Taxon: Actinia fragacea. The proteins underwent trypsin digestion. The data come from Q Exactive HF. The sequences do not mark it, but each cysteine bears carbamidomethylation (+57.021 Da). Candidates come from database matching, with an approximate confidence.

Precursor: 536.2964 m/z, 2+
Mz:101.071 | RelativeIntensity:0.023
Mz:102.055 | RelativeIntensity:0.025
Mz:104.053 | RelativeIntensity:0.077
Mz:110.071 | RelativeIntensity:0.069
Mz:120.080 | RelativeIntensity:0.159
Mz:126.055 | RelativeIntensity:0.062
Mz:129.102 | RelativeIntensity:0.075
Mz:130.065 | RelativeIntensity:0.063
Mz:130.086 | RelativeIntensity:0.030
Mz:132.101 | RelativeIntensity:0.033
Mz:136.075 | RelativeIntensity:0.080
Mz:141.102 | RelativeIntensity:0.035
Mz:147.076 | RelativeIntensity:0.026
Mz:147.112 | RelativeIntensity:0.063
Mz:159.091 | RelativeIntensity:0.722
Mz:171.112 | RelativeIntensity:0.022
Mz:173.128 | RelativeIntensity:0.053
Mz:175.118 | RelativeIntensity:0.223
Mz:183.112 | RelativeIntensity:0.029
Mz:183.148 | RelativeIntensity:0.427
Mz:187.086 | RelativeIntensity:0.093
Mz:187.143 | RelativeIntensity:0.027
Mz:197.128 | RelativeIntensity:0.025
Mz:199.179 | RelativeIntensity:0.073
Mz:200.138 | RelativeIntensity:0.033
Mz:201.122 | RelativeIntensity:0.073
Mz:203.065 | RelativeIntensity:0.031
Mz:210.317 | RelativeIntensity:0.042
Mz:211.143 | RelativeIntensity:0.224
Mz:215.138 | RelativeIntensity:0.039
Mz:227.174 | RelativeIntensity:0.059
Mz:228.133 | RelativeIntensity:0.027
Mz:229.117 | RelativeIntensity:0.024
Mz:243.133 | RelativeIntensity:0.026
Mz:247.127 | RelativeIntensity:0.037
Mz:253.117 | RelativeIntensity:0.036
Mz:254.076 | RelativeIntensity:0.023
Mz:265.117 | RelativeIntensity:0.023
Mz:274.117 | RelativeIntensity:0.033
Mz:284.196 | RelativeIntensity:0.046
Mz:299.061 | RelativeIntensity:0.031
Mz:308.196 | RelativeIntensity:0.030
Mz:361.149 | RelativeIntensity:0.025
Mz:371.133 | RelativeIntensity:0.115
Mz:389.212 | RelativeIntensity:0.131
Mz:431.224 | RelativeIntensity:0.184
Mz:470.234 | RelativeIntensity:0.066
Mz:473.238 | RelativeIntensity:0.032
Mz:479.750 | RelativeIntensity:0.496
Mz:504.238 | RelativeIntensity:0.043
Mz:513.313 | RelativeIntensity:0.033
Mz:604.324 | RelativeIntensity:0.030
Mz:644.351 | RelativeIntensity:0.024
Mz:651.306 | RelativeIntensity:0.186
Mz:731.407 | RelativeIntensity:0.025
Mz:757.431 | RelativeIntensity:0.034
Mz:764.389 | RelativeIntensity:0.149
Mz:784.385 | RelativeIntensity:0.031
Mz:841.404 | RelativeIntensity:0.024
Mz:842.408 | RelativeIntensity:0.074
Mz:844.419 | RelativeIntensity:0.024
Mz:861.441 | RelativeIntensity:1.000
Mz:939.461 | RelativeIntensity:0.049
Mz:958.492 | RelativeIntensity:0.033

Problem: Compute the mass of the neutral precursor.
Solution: M = (m/z − 1.00728) × 2 = 1070.578 Da.

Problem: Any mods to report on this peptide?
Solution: No modification to report.

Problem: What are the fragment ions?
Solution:
  175.118 y1 +R
  389.212 y3 +VD
  504.238 y4 +D
  651.306 y5 +F
  764.389 y6 +L
  861.441 y7 +P
  431.224 y7^2
  958.492 y8 +P
  479.750 y8^2
  211.143 b2 +LP
  308.196 b3 +P
  844.419 y7-NH3
  183.148 a2
  473.238 int. PLFD
  120.080 immonium F

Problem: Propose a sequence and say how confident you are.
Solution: LPPLFDVDR
Confidence: confident, 99%

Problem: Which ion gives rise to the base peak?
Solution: m/z 861.441 is due to y7, that is, the last 7 residues (PLFDVDR), charge 1+.

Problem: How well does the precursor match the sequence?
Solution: Using the theoretical m/z of 536.2953, one obtains an error of +2.1 ppm.

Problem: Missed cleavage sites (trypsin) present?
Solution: There are none.

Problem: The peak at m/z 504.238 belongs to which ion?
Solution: mz=504.238; ion=y4; description=the last 4 residues (DVDR), charge 1+